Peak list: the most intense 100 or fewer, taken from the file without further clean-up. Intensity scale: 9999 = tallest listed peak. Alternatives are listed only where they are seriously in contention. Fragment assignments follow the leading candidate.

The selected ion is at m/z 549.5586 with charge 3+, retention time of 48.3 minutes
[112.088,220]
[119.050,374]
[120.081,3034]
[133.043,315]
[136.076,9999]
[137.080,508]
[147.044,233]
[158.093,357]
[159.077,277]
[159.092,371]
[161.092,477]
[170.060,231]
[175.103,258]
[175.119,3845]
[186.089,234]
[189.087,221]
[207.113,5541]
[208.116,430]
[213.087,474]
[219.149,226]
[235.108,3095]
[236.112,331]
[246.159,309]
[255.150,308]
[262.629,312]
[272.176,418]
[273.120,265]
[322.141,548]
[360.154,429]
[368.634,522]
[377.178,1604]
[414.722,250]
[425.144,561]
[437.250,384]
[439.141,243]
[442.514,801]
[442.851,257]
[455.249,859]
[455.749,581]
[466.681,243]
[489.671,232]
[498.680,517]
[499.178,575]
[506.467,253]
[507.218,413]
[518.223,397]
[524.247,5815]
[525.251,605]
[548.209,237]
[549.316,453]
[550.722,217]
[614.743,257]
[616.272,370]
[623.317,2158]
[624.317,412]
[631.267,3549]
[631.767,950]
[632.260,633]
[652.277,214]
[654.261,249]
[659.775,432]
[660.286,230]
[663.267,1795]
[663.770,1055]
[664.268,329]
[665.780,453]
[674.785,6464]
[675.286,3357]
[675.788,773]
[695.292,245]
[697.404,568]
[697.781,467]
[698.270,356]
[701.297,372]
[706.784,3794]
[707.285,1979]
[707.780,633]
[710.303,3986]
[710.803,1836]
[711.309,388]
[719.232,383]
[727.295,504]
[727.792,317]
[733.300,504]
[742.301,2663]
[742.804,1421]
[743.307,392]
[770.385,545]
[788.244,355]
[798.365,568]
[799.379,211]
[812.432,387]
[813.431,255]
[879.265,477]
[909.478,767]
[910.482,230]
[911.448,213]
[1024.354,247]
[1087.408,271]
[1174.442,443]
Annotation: imm. R-NH3 112.088 | imm. F 120.081 | imm. C(cam) 133.043 | imm. Y 136.076 | imm. Y M+1 137.080 | y1-NH3 158.093 | int. AS 159.077 | y1 175.119 | a2 207.113 | a2 M+1 208.116 | b2 235.108 | b2 M+1 236.112 | y4 2+ 262.629 | y2-NH3 273.120 | b3 322.141 | y3-NH3 360.154 | y3 377.178 | y10 3+ 442.514 | y10 3+ M+1 442.851 | y4-NH3 507.218 | y4 524.247 | y4 M+1 525.251 | y9 2+ 614.743 | y5 623.317 | y5 M+1 624.317 | y10-CH4SO 2+ 631.267 | y10-CH4SO 2+ M+1 631.767 | y10-H2O 2+ 654.261 | y10 2+ 663.267 | y10 2+ M+1 663.770 | y10 2+ M+2 664.268 | y11-CH4SO 2+ 674.785 | y11-CH4SO 2+ M+1 675.286 | y11-CH4SO 2+ M+2 675.788 | y11-H2O 2+ 697.781 | y11-NH3 2+ 698.270 | y11 2+ 706.784 | y11 2+ M+1 707.285 | y12-CH4SO 2+ 710.303 | y12-CH4SO 2+ M+1 710.803 | y12-CH4SO 2+ M+2 711.309 | y12-H2O 2+ 733.300 | y12 2+ 742.301 | y12 2+ M+1 742.804 | y12 2+ M+2 743.307 | y6 770.385 | b8 1024.354
Interpretation: YASPEM[+15.9949]C[+57.0215]FVFSDR with a sodium ion in place of a proton (+21.982 Da); the site is not settled
Match probability: 90%
From protein: Adenylosuccinate lyase (ADSL, P30566); Position in protein: 21-33; Taxon: Homo sapiens

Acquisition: Sample origin: Homo sapiens. The enzyme used for digestion was trypsin. Instrument: Q Exactive; fragmentation: HCD.